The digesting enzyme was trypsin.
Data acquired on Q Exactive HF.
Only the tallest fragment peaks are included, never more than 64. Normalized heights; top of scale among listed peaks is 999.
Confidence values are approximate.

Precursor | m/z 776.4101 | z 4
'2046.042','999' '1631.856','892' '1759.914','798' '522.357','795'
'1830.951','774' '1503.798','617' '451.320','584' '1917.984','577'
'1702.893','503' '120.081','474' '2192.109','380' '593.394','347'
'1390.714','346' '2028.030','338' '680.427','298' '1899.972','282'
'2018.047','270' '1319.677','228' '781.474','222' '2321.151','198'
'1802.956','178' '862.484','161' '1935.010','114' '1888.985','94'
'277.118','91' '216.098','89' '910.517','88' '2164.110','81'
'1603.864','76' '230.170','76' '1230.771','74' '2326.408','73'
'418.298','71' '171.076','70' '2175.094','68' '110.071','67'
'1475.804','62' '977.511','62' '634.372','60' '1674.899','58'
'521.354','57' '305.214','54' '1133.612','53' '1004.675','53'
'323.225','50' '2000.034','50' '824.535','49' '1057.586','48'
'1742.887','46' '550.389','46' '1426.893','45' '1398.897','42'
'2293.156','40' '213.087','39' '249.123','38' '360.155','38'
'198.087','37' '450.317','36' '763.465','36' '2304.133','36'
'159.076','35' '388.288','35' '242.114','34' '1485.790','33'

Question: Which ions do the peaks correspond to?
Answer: 120.081 = immonium F; 159.076 = int(AS); 198.087 = int(SQ-H2O); 216.098 = int(SQ); 249.123 = int(FE-CO); 277.118 = int(FE); 305.214 = intact tag; 418.298 = b(1); 451.320 = y(1); 522.357 = y(2); 593.394 = y(3); 634.372 = b(3); 680.427 = y(4); 763.465 = y(5)-H2O; 781.474 = y(5); 862.484 = b(5); 910.517 = y(6); 977.511 = b(6); 1057.586 = y(7); 1133.612 = b(7); 1319.677 = b(9); 1390.714 = b(10); 1475.804 = a(11); 1485.790 = b(11)-H2O; 1503.798 = b(11); 1603.864 = a(12); 1631.856 = b(12); 1674.899 = a(13); 1702.893 = b(13); 1742.887 = b(14)-NH3; 1759.914 = b(14); 1802.956 = a(15); 1830.951 = b(15); 1899.972 = b(16)-H2O; 1917.984 = b(16); 2018.047 = a(17); 2028.030 = b(17)-H2O; 2046.042 = b(17); 2175.094 = b(18)-H2O; 2304.133 = b(19)-H2O

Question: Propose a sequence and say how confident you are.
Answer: {"[+304.2071]-LSELDDRADALQAGASQFETSAAK[+304.2071]": "99%"}